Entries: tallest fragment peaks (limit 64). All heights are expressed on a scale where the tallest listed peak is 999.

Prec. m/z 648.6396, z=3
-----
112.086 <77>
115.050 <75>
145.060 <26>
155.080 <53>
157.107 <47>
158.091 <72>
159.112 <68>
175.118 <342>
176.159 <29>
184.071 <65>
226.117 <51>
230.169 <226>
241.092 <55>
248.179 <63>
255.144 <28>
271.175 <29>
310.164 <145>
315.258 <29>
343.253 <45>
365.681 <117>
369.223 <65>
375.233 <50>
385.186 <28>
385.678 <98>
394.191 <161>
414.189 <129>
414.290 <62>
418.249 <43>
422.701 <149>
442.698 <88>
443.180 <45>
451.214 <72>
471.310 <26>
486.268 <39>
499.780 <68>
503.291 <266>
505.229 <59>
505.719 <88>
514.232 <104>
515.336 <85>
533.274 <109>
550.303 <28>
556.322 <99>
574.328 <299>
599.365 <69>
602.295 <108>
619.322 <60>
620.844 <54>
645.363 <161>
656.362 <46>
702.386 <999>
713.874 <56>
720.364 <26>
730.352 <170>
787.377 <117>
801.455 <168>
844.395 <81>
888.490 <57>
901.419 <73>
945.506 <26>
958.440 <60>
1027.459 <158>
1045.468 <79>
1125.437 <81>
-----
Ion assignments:
* 112.086 = R-NH3 immonium
* 115.050 = internal-GG
* 145.060 = internal-GS
* 157.107 = y1-H2O
* 158.091 = y1-NH3
* 175.118 = y1
* 230.169 = tag ion
* 271.175 = y2-NH3
* 375.233 = y3
* 418.249 = b2
* 486.268 = y5-NH3
* 503.291 = y5
* 533.274 = b3
* 556.322 = y6-H2O
* 574.328 = y6
* 602.295 = b4-H3PO4
* 645.363 = y7
* 702.386 = y8
* 730.352 = b5-H3PO4
* 787.377 = b6-H3PO4
* 801.455 = y9
* 844.395 = b7-H3PO4
* 888.490 = y10
* 901.419 = b8-H3PO4
* 945.506 = y11
* 958.440 = b9-H3PO4
* 1045.468 = b10-H3PO4
* 1125.437 = b10-H2O
Candidate sequences: {"[TMT6plex]-TSDS[Phospho]QGGGGSVGAAGASLR": "99%"}
Modified residues: a TMT 6/10/11-plex tag on the N-terminus and phosphorylation on S4
Elemental formula: C71[13C]4H128N24[15N]O33P
Theoretical neutral mass: 1942.8949 Da
Mass error: +1.1 ppm
Matched intensity: 61%
Cleavages seen: 11 of 18
Protein's organism: Chlamydomonas reinhardtii
Residues the ladder does not order: T1-S2, S4-G8, G15-A16, S17-L18

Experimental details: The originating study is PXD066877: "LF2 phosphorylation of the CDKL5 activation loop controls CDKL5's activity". Taxonomy: Chlamydomonas reinhardtii. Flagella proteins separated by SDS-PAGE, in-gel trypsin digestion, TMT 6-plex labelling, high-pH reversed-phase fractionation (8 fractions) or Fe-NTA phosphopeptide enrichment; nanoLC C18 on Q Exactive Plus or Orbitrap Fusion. Experimental condition: method: TMT 6-plex, Q Exactive Plus. Cleavage enzyme: trypsin. Precursors were fragmented using HCD.